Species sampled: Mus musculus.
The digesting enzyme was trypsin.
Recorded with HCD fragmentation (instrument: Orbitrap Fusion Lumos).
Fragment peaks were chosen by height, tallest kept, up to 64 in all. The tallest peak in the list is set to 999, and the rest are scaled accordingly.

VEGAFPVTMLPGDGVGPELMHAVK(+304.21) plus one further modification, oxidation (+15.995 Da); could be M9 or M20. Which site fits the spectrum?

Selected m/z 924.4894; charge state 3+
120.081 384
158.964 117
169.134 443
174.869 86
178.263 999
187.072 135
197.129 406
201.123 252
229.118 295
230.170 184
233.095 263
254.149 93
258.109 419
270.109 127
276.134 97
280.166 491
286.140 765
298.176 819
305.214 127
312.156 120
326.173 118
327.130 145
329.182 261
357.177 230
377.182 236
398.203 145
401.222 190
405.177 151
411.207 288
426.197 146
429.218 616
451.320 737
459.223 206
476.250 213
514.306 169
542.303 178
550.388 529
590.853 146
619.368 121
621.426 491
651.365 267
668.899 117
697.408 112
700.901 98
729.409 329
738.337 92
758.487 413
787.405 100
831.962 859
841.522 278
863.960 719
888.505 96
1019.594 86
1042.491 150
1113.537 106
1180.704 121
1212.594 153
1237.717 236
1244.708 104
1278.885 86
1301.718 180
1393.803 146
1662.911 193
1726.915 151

The site that agrees with y9(2+) at 651.365, y11(2+) at 729.409 and y14(2+) at 863.960 is M20 and not M9. Result: site M20, VEGAFPVTMLPGDGVGPELM(+15.99)HAVK(+304.21).

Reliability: 90%
Could also be: VEGAFPVTMLPGDGVGP(+15.99)ELMHAVK(+304.21) [10%]
Peak identities, taking the likeliest candidate: immonium F = 120.081, a2 = 201.123, b2 = 229.118, internal-VGP = 254.149, internal-EGA = 258.109, internal-PGD = 270.109, internal-GAF = 276.134, internal-PVT-18 = 280.166, b3 = 286.140, internal-PVT = 298.176, tag ion = 305.214, internal-PGDG = 327.130, a4 = 329.182, b4 = 357.177, internal-EGAF = 405.177, internal-PGDGV = 426.197, internal-PVTM = 429.218, y1 = 451.320, internal-PVTML = 542.303, y2 = 550.388, y9-64(2+) = 619.368, y3 = 621.426, y9(2+) = 651.365, y10-64(2+) = 668.899, y11-64(2+) = 697.408, y10(2+) = 700.901, y11(2+) = 729.409, y4 = 758.487, y14-64(2+) = 831.962, y5-64 = 841.522, y14(2+) = 863.960, y8-64 = 1180.704, y9-64 = 1237.717, y8 = 1244.708, y9 = 1301.718, y14-64 = 1662.911, y14 = 1726.915